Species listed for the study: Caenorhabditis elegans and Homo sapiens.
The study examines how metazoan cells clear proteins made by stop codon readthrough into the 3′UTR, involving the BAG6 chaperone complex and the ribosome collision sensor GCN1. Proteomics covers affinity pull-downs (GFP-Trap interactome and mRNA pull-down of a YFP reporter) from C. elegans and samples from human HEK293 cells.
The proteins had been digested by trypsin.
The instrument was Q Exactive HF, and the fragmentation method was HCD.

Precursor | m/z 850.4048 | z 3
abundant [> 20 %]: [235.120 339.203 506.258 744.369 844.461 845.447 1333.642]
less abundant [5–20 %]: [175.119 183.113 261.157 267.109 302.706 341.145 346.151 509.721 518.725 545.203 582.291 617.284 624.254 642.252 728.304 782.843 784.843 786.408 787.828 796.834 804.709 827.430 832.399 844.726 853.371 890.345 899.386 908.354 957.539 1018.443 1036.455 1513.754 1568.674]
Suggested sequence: HPEYDHEKPDQSEIPLQSGTNK - very likely
Formula: C109H165N31O40 | Explained intensity: 64% | Cleavages seen: 8 of 21 | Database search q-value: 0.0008 | Protein's organism: Caenorhabditis elegans | Precursor neutral mass: 2548.193 Da | Stretches of unproven order: H1-P2, E3-D5, H6-E7, P9-E13, P15-Q17, S18-T20, N21-K22
Peak identities: 844.461 y8; 235.120 b2; 506.258 y5; 339.203 internal-PLQ; 827.430 y8-NH3; 346.151 b3-H2O; 1513.754 y14; 844.726 precursor-NH3(3+); 957.539 y9; 787.828 b13-H2O(2+); 853.371 b14(2+); 261.157 y2; 518.725 b8(2+); 267.109 internal-HE; 796.834 b13(2+); 341.145 internal-PDQ; 890.345 b7-H2O; 1036.455 b8; 617.284 y6-NH3; 642.252 b5; 1018.443 b8-H2O; 545.203 internal-EYDH; 509.721 b8-H2O(2+); 908.354 b7